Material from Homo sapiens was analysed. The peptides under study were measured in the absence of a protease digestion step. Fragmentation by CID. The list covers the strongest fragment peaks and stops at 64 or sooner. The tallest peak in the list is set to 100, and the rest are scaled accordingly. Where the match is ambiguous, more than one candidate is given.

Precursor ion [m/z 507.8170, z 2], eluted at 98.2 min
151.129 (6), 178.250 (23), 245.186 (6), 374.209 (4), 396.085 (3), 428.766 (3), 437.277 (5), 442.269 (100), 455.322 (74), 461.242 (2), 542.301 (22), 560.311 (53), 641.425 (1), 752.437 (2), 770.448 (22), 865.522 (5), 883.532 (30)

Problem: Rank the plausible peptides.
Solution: {"M[Oxidation]LLSVPLLL": "very high, 99%"}

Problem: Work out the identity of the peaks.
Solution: {"455.322": "y4", "560.311": "b5", "883.532": "b8", "542.301": "b5-H2O", "770.448": "b7", "245.186": "y2", "865.522": "b8-H2O", "374.209": "b3", "752.437": "b7-H2O", "461.242": "b4", "641.425": "y6"}

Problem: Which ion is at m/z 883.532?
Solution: m/z 883.532 = b8; the first 8 residues (MLLSVPLL), charge 1+.

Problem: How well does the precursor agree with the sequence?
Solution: The m/z calculates to 507.8170, so the error is 0.0 ppm.

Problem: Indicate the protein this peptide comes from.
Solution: Calreticulin (CALR, P27797), residues 1 to 9.

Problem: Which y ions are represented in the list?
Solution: y2, y4 and y6.